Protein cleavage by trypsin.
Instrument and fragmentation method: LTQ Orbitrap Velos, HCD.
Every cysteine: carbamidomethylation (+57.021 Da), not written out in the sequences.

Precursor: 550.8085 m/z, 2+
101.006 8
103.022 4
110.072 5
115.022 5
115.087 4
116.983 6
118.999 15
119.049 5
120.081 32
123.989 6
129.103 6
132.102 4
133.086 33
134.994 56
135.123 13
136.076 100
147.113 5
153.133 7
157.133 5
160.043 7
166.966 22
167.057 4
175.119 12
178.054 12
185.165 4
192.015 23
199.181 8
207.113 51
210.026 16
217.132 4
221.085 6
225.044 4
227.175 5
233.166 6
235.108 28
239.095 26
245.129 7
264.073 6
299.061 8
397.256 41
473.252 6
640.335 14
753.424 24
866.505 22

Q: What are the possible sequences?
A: YAILNEPFK[Label:13C(6)]
Estimated confidence: 99%

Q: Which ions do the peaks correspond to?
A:
120.08: imm F
135.12: y1-18
136.08: imm Y
153.13: y1
199.18: int IL-28
207.11: a2
217.13: int PF-28
227.18: int IL
235.11: b2
245.13: int PF
397.26: y3
640.34: y5
753.42: y6
866.51: y7

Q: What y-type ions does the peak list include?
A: y1, y3, y5, y6 and y7.

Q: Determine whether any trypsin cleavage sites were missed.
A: There are none.